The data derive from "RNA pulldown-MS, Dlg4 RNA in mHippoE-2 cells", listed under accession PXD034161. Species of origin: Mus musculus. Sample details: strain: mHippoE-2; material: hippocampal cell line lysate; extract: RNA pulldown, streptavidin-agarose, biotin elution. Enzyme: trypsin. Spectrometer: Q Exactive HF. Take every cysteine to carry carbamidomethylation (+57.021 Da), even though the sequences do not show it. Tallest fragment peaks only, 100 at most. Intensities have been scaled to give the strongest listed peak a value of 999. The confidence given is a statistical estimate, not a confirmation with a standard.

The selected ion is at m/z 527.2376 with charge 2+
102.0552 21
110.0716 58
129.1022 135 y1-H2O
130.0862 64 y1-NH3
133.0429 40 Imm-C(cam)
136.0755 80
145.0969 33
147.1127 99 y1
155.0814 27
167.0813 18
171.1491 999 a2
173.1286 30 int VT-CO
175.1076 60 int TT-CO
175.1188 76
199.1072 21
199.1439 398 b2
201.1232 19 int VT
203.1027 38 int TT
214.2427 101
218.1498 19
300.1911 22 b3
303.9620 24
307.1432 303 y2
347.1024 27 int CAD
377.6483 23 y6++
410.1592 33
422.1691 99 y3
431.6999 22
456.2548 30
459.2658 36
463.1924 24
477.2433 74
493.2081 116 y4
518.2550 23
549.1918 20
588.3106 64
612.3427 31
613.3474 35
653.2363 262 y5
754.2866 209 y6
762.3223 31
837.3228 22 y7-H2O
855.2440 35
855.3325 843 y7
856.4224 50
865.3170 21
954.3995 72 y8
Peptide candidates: {"VVTTCADCK": "99%"}
Modifications: only the fixed ones
Monoisotopic mass: 1052.4631 Da
Matched intensity: 79%
Bonds covered: 8 of 8
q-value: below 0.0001
Observed mass: 1052.461 Da
Residues the ladder does not order: none